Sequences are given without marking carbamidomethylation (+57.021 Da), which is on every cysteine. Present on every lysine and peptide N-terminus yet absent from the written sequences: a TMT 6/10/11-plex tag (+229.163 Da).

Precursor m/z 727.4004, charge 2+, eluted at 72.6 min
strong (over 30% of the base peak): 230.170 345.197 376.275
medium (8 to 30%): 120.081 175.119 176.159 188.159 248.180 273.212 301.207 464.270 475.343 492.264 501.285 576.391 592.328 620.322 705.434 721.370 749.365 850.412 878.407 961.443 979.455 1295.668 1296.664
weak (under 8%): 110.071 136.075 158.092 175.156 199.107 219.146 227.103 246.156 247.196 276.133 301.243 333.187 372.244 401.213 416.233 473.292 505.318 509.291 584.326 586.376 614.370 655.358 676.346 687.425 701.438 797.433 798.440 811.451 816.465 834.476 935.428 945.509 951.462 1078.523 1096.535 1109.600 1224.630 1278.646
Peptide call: DFQEETVK
Conf.: 0.99
Modifications: only the fixed ones; Elemental formula: C59[13C]8H106N12[15N]2O21; Precursor error: -0.2 ppm; Cleavages seen: 7 of 7; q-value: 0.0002; Taxon: Homo sapiens; Precursor neutral mass: 1452.786 Da; Residues the ladder does not order: none
Fragment annotation:
120.081  imm. F
230.170  whole tag
276.133  internal-FQ
345.197  b1
376.275  y1
464.270  a2
475.343  y2
492.264  b2
576.391  y3
592.328  a3
620.322  b3
687.425  y4-H2O
705.434  y4
721.370  a4
749.365  b4
816.465  y5-H2O
834.476  y5
850.412  a5
878.407  b5
945.509  y6-NH3
951.462  a6
961.443  b6-H2O
979.455  b6
1078.523  b7
1109.600  y7

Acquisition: The analysed material came from Homo sapiens. Sample conditions: strain: KKU-213; material: biliary tract cancer cells; extract: whole proteome. Digest: trypsin. Tandem mass spectra were obtained on Q Exactive.